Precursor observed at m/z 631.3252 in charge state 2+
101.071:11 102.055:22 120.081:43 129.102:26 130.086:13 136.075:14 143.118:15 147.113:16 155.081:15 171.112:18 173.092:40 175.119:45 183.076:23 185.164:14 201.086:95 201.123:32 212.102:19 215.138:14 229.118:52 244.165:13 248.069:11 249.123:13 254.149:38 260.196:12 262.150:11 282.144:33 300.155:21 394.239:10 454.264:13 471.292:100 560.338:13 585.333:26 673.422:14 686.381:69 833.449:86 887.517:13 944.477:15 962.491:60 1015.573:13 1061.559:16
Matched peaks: none made
First choice: unknown
Precursor neutral mass: 1260.636 Da

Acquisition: The peptides come from proteins digested with trypsin. Acquisition instrument: Q Exactive HF.